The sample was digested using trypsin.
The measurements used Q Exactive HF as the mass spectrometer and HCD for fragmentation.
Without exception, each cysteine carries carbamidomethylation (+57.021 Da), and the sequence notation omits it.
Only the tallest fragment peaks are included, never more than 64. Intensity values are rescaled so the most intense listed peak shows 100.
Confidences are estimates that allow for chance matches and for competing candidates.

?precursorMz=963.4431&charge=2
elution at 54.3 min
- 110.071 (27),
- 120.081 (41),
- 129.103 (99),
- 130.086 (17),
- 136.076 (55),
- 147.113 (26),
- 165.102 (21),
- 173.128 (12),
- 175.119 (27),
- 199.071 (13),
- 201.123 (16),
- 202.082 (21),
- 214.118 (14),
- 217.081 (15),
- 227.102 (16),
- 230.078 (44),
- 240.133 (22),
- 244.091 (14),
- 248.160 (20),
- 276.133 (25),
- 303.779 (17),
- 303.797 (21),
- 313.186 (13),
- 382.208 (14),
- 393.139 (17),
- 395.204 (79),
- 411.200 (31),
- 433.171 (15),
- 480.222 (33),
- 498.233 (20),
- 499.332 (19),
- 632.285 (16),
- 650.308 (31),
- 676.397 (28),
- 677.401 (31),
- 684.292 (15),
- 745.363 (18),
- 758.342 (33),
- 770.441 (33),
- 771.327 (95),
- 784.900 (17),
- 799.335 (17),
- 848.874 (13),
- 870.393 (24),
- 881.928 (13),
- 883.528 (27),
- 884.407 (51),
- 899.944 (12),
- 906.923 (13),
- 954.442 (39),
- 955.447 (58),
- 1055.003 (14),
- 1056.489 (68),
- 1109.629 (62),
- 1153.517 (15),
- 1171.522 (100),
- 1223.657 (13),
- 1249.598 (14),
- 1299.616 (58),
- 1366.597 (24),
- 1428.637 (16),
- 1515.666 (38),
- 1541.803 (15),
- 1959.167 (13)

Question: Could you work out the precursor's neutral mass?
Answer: Result 1924.872 Da; calc: (m/z − 1.00728) × 2.

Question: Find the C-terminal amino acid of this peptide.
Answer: It is arginine (R).

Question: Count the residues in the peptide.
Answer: It has 17 residues.

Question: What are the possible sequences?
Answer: [-17.0265]-QWISEKDTALSSSDYGR
Reliability: strong

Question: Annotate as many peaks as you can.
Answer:
1171.52 → y11
771.33 → y7
395.20 → y3
1056.49 → y10
955.45 → y9
1299.62 → y12
136.08 → imm Y
884.41 → y8
954.44 → precursor-H2O^2
1515.67 → y14
758.34 → y14^2
480.22 → b4-H2O
650.31 → y12^2
411.20 → b3
175.12 → y1
870.39 → b7
498.23 → b4
1428.64 → y13
201.12 → internal-IS
217.08 → internal-SE
684.29 → y6
1153.52 → y11-H2O
199.07 → internal-SE-H2O
173.13 → internal-IS-CO